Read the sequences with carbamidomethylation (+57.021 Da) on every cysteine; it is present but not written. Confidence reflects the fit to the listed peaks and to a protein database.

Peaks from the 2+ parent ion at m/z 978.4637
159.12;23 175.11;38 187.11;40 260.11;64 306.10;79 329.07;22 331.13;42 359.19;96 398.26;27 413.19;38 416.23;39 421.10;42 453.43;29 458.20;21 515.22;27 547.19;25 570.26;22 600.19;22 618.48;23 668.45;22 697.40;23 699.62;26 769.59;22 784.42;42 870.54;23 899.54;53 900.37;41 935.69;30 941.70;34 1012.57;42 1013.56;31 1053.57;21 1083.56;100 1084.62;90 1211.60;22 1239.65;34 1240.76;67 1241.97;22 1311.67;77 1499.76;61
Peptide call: VSGDVGMAGVAIDSIYDMR - 99%
Molecular formula: C82H134N22O29S2 | Matched intensity: 43% | Backbone bonds with an ion: 13 of 18 | Observed mass: 1954.913 Da
Fragment matches: 175.11 y1, 306.10 y2, 421.10 y3, 697.40 y5, 784.42 y6, 899.54 y7, 1012.57 y8, 1083.56 y9, 1239.65 y11, 187.11 b2, 359.19 b4, 458.20 b5, 515.22 b6, 159.12 a2, 1013.56 y8 iso1

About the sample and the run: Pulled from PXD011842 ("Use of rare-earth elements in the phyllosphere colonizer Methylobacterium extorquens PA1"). Sampled organism(s): Methylorubrum extorquens PA1. Recorded for this sample: strain: PA1; material: bacterial cells. Digestion was done with trypsin. The peptide ions were fragmented by HCD; the mass spectrometer was Orbitrap Fusion. Fragment tolerance: 0.5 m/z.